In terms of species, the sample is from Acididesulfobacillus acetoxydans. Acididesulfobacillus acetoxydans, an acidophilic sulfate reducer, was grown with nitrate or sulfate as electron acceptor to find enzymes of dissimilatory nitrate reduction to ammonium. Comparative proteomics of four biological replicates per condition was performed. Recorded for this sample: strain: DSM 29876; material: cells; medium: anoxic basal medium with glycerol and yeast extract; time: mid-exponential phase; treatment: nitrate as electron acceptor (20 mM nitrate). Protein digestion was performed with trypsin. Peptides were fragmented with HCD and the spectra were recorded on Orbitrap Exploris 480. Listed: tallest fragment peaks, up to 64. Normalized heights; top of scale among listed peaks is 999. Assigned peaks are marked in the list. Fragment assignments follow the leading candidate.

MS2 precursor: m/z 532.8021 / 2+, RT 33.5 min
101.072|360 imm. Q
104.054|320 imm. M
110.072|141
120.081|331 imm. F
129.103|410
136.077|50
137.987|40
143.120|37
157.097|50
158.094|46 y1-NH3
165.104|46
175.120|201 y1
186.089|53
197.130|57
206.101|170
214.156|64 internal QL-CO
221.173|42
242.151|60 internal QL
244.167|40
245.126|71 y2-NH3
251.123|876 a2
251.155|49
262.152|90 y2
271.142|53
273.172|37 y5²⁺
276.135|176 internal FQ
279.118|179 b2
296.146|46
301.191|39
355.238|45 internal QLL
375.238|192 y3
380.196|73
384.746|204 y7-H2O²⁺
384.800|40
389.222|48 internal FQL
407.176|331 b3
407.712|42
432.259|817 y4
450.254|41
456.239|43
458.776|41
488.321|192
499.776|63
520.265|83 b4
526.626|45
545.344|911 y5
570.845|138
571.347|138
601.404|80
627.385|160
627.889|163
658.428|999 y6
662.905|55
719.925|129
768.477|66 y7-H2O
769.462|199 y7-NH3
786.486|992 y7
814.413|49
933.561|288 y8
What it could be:
1. MFQLLGLSR [almost certain, 99%]
Mods: none
Error: +4.5 ppm
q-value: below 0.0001
Taxon: Acididesulfobacillus acetoxydans
Neutral mass: 1063.590 Da